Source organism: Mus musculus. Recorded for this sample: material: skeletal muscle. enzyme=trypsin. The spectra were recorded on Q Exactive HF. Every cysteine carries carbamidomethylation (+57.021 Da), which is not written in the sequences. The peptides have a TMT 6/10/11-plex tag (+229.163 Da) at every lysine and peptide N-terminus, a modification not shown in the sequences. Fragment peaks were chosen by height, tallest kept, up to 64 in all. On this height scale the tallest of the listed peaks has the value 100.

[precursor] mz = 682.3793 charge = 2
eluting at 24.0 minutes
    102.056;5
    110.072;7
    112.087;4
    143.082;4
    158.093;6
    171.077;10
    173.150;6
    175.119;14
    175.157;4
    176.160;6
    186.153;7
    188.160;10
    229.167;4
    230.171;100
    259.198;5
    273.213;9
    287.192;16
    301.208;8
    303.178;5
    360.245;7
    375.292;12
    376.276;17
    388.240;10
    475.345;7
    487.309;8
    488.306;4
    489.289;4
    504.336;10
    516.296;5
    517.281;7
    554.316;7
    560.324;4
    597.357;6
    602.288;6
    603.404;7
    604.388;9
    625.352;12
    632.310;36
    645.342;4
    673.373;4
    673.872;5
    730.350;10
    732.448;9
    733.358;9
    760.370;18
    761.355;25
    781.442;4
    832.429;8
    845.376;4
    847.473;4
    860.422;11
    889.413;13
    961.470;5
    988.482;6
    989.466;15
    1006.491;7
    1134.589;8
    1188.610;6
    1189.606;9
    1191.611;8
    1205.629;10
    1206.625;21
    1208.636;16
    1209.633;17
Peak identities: 102.056 = imm. E, 230.171 = cleaved tag, 273.213 = a1, 301.208 = b1, 360.245 = a2, 376.276 = y1, 388.240 = b2, 475.345 = y2, 488.306 = a3, 516.296 = b3, 604.388 = y3, 645.342 = b4, 673.373 = precursor-H2O++, 673.872 = precursor-H2O++ isotope, 760.370 = b5, 889.413 = b6, 988.482 = b7
Rank 1: ASQEDEVK - confident
Modified residues: only the fixed ones; Elemental formula: C52[13C]8H100N12[15N]2O21; Calculated monoisotopic mass: 1362.7397 Da; Matched intensity: 35%; Backbone bonds with an ion: 7 of 7; Protein match: E3 ubiquitin-protein ligase BRE1A (Rnf20, Q5DTM8); Organism: Mus musculus